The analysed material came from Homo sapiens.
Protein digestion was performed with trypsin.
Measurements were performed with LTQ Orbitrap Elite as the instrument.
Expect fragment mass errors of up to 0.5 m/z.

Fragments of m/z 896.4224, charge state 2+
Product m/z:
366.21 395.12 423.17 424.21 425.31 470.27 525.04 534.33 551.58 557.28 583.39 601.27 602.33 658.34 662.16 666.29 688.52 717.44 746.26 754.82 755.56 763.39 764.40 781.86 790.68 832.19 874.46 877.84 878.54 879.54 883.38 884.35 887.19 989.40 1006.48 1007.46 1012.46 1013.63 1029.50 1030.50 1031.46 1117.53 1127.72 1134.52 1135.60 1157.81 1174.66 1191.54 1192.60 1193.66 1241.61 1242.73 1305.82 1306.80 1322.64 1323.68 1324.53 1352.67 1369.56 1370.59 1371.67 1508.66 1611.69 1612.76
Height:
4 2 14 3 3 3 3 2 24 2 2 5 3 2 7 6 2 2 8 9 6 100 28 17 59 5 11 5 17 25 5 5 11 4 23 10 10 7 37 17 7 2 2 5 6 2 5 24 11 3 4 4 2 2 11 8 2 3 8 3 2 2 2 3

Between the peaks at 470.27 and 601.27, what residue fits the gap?
With a residue mass of 131.04, methionine (M) matches the gap of 131.00.

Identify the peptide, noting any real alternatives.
{"LVAGEMGQNEPDQGGQR[Label:13C(6)]": "almost certain, 99%"}

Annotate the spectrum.
y3 (366.21), y4 (423.17), y4+i (424.21), b5 (470.27), y5-NH3 (534.33), b6-H2O (583.39), b6 (601.27), b7 (658.34), y6 (666.29), y14^2 (754.82), y7 (763.39), y7+i (764.40), y15^2 (790.68), y8-H2O (874.46), b9-NH3 (883.38), precursor-H2O^2 (887.19), y9-NH3 (989.40), y9 (1006.48), y9+i (1007.46), b10-NH3 (1012.46), b10-NH3+i (1013.63), b10 (1029.50), b10+i (1030.50), y10-NH3 (1117.53), y10 (1134.52), y11 (1191.54), y11+i (1192.60), b12 (1241.61), b12+i (1242.73), y12 (1322.64), y12+i (1323.68), b13-NH3 (1352.67), b13 (1369.56), b13+i (1370.59), y14 (1508.66), b16 (1611.69)

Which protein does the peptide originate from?
3-hydroxyacyl-CoA dehydrogenase type-2 (HSD17B10, Q99714), residues 131 to 147.